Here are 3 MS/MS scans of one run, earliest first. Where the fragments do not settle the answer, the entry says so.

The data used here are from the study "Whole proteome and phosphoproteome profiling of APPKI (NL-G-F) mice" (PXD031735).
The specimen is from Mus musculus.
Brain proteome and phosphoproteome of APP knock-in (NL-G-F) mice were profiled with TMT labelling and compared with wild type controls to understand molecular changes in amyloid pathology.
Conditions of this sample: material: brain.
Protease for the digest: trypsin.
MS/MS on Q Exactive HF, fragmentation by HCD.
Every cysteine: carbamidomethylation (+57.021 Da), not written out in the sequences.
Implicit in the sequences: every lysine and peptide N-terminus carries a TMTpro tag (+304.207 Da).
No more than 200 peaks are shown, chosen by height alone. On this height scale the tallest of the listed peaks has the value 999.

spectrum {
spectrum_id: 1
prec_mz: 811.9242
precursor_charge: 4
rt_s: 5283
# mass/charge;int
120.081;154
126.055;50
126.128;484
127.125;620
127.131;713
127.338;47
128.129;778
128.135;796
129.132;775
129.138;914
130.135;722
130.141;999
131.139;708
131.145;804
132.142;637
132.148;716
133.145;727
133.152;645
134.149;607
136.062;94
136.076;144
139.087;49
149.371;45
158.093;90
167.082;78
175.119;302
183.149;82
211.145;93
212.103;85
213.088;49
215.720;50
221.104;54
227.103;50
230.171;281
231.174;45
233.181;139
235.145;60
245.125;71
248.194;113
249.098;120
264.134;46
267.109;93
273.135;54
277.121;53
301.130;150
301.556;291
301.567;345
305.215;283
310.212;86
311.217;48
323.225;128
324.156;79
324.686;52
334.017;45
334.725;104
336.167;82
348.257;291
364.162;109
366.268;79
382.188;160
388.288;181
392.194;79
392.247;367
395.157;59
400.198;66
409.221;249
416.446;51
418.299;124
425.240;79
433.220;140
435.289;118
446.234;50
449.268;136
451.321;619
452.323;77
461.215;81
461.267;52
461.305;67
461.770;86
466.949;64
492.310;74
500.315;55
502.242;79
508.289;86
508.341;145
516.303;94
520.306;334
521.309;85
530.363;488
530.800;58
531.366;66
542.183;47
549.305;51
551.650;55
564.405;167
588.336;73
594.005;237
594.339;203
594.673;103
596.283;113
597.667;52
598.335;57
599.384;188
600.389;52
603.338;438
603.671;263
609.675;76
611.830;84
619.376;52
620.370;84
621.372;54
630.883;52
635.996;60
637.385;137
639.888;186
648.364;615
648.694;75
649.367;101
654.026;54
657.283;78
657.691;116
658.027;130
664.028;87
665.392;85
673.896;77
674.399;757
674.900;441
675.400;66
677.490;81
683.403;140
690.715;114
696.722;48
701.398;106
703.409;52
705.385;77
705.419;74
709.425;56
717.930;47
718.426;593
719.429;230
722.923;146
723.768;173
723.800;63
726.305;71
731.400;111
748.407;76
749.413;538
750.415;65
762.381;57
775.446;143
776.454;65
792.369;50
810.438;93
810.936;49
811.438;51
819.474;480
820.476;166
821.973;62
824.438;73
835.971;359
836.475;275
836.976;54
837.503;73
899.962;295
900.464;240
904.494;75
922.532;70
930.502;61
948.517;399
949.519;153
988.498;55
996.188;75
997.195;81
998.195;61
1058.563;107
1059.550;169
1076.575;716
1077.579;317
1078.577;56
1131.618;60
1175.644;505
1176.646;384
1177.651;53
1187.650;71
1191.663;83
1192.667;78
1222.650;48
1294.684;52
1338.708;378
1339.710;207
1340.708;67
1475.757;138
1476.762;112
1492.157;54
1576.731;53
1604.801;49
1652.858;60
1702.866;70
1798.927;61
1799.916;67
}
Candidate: SGAQTPKS[+79.9663]PPEHYVQETPLVFSR picked at isotope +1 (very strong, 99%)
Source protein: Adenomatous polyposis coli protein (Apc, Q61315)
Protein positions: 1363-1385
Peak assignments: [(120.081, "imm(F)"), (126.128, "tag reporter"), (127.125, "tag reporter"), (127.131, "tag reporter"), (128.129, "tag reporter"), (128.135, "tag reporter"), (129.132, "tag reporter"), (129.138, "tag reporter"), (130.135, "tag reporter"), (130.141, "tag reporter"), (131.139, "tag reporter"), (131.145, "tag reporter"), (132.142, "tag reporter"), (132.148, "tag reporter"), (133.145, "tag reporter"), (133.152, "tag reporter"), (134.149, "tag reporter"), (136.076, "imm(Y)"), (158.093, "y1-NH3"), (175.119, "y1"), (183.149, "internal PL-CO"), (211.145, "internal PL"), (227.103, "internal PE"), (245.125, "y2-NH3"), (249.098, "internal EH-H2O"), (267.109, "internal EH"), (273.135, "internal HY-CO"), (301.130, "internal HY"), (305.215, "tag ion"), (310.212, "internal PLV"), (324.156, "internal PPE"), (364.162, "internal PEH"), (392.194, "y3-NH3"), (392.247, "b1"), (400.198, "internal HYV"), (409.221, "y3"), (449.268, "b2"), (461.215, "internal PPEH"), (492.310, "a3"), (508.289, "y4"), (520.306, "b3"), (521.309, "b3 isotope"), (530.363, "internal PK"), (531.366, "internal PK isotope"), (620.370, "a4"), (621.372, "a4 isotope"), (630.883, "b7-H2O 2+"), (635.996, "b12 3+"), (639.888, "b7 2+"), (648.364, "b4"), (649.367, "b4 isotope"), (674.399, "b8-H3PO4 2+"), (674.900, "b8-H3PO4 2+ isotope"), (675.400, "b8-H3PO4 2+ 2nd isotope"), (701.398, "y6-NH3"), (718.426, "y6"), (719.429, "y6 isotope"), (722.923, "b9-H3PO4 2+"), (731.400, "b5-H2O"), (749.413, "b5"), (750.415, "b5 isotope"), (819.474, "y7"), (820.476, "y7 isotope"), (835.971, "b11-H3PO4 2+"), (836.475, "b11-H3PO4 2+ isotope"), (836.976, "b11-H3PO4 2+ 2nd isotope"), (899.962, "y15 2+"), (900.464, "y15 2+ isotope"), (904.494, "b12-H3PO4 2+"), (930.502, "y8-H2O"), (948.517, "y8"), (949.519, "y8 isotope"), (1058.563, "y9-H2O"), (1059.550, "y9-NH3"), (1076.575, "y9"), (1077.579, "y9 isotope"), (1078.577, "y9 2nd isotope"), (1175.644, "y10"), (1176.646, "y10 isotope"), (1177.651, "y10 2nd isotope"), (1338.708, "y11"), (1339.710, "y11 isotope"), (1340.708, "y11 2nd isotope"), (1475.757, "y12"), (1476.762, "y12 isotope"), (1604.801, "y13"), (1798.927, "y15"), (1799.916, "y15 isotope")]

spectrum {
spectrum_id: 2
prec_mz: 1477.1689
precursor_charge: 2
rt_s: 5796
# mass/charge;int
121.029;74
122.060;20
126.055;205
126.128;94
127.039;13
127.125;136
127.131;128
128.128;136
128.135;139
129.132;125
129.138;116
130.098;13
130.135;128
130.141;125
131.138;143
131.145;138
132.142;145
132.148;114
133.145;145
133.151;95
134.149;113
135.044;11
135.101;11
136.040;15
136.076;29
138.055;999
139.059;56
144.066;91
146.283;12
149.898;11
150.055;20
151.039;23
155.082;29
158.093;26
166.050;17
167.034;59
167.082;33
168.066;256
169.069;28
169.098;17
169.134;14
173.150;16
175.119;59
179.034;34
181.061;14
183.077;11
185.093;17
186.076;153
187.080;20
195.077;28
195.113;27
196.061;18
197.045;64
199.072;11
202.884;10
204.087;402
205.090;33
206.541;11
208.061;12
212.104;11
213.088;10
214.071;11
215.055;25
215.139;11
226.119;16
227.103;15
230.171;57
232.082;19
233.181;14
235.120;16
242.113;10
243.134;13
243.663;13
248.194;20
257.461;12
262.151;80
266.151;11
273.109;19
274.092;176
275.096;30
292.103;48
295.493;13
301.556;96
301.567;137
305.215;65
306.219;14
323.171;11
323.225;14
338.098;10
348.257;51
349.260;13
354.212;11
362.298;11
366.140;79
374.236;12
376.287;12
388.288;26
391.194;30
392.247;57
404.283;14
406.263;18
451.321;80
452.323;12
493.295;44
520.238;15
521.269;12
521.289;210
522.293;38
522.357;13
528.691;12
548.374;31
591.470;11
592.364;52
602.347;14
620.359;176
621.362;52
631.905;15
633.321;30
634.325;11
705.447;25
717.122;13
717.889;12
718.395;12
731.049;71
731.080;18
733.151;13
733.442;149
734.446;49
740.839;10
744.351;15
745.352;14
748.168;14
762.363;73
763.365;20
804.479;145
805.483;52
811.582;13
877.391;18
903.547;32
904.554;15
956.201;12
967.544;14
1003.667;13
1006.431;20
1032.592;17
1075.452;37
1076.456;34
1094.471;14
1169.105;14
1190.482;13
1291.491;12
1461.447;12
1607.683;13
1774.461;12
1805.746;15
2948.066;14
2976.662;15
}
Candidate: SEVIAVEESGPVYDS[+79.9663]EDELEESR picked at isotope +1 (moderate, 70%) / SEVIAVEES[+79.9663]GPVYDSEDELEESR picked at isotope +1 (very weak, 25%)
The peaks do not settle the modification site.
Source protein: Capping protein inhibiting regulator of actin like (Cracdl, E9Q3M9)
Protein positions: 61-83
Peak assignments, assuming the first: [(126.128, "tag reporter"), (127.125, "tag reporter"), (127.131, "tag reporter"), (128.128, "tag reporter"), (128.135, "tag reporter"), (129.132, "tag reporter"), (129.138, "tag reporter"), (130.135, "tag reporter"), (130.141, "tag reporter"), (131.138, "tag reporter"), (131.145, "tag reporter"), (132.142, "tag reporter"), (132.148, "tag reporter"), (133.145, "tag reporter"), (133.151, "tag reporter"), (134.149, "tag reporter"), (136.076, "imm(Y)"), (158.093, "y1-NH3"), (175.119, "y1"), (242.113, "internal SGP"), (262.151, "y2"), (305.215, "tag ion"), (306.219, "tag ion isotope"), (391.194, "y3"), (392.247, "b1"), (493.295, "a2"), (520.238, "y4"), (521.289, "b2"), (522.293, "b2 isotope"), (592.364, "a3"), (602.347, "b3-H2O"), (620.359, "b3"), (621.362, "b3 isotope"), (633.321, "y5"), (634.325, "y5 isotope"), (705.447, "a4"), (733.442, "b4"), (734.446, "b4 isotope"), (744.351, "y6-H2O"), (745.352, "y6-H2O isotope"), (762.363, "y6"), (763.365, "y6 isotope"), (804.479, "b5"), (805.483, "b5 isotope"), (877.391, "y7"), (903.547, "b6"), (904.554, "b6 isotope"), (1006.431, "y8"), (1032.592, "b7"), (1075.452, "y9-H3PO4"), (1076.456, "y9-H3PO4 isotope"), (1190.482, "y10-H3PO4")]

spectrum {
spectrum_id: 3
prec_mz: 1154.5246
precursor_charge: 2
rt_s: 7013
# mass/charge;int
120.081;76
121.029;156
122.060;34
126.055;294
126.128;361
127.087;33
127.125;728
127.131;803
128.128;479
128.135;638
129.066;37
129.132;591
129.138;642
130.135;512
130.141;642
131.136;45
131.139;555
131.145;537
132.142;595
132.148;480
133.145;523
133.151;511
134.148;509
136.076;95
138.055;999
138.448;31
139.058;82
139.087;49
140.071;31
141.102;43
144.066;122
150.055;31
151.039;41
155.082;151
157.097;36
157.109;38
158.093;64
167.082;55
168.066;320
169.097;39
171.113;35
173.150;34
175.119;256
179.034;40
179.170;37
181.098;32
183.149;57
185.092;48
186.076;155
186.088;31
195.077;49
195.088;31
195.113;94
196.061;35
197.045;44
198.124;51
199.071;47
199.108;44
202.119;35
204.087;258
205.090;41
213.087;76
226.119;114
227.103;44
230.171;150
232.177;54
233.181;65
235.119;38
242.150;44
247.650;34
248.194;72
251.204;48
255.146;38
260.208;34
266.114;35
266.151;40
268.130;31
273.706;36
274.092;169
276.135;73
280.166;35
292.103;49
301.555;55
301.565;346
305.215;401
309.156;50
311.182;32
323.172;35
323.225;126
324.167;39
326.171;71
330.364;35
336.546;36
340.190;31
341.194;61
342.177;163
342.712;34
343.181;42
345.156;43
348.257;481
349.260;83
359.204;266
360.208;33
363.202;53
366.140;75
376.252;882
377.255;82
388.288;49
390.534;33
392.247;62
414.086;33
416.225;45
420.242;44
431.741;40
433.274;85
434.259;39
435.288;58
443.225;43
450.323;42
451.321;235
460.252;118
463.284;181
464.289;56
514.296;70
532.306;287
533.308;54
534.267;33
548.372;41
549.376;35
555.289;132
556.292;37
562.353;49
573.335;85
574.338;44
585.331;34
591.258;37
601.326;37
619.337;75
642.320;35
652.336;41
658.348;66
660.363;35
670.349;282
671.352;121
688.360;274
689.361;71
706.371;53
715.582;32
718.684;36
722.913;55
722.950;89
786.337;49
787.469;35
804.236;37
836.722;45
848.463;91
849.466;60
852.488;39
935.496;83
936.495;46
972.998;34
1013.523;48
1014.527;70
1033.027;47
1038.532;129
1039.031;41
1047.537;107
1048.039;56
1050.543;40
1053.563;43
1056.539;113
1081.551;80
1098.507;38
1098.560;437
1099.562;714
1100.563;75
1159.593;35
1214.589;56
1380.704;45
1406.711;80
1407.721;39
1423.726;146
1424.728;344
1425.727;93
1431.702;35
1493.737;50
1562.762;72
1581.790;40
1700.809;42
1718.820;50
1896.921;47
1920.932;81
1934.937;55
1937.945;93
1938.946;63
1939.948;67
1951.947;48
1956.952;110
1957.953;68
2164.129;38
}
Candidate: ASS[+79.9663]SS[+79.9663]PLDYSFQLTPSR picked at isotope +1 (weak, 60%) / ASSS[+79.9663]S[+79.9663]PLDYSFQLTPSR picked at isotope +1 (weak, 40%)
The peaks do not settle the modification site.
Source protein: Serine/threonine-protein kinase PAK 5 (Pak5, Q8C015)
Protein positions: 222-238
Peak assignments, assuming the first: [(120.081, "imm(F)"), (126.128, "tag reporter"), (127.125, "tag reporter"), (127.131, "tag reporter"), (128.128, "tag reporter"), (128.135, "tag reporter"), (129.132, "tag reporter"), (129.138, "tag reporter"), (130.135, "tag reporter"), (130.141, "tag reporter"), (131.136, "tag reporter"), (131.139, "tag reporter"), (131.145, "tag reporter"), (132.142, "tag reporter"), (132.148, "tag reporter"), (133.145, "tag reporter"), (133.151, "tag reporter"), (134.148, "tag reporter"), (136.076, "imm(Y)"), (157.109, "y1-H2O"), (158.093, "y1-NH3"), (175.119, "y1"), (305.215, "tag ion"), (326.171, "internal PLD"), (341.194, "y3-H2O"), (342.177, "y3-NH3"), (343.181, "y3-NH3 isotope"), (348.257, "a1"), (349.260, "a1 isotope"), (359.204, "y3"), (360.208, "y3 isotope"), (376.252, "b1"), (377.255, "b1 isotope"), (435.288, "a2"), (443.225, "y4-NH3"), (460.252, "y4"), (463.284, "b2"), (464.289, "b2 isotope"), (532.306, "b3-H3PO4"), (533.308, "b3-H3PO4 isotope"), (573.335, "y5"), (574.338, "y5 isotope"), (619.337, "b4-H3PO4"), (786.337, "b5-H3PO4"), (848.463, "y7"), (849.466, "y7 isotope"), (935.496, "y8"), (936.495, "y8 isotope"), (1098.560, "y9"), (1099.562, "y9 isotope"), (1100.563, "y9 2nd isotope"), (1423.726, "y12"), (1424.728, "y12 isotope"), (1425.727, "y12 2nd isotope")]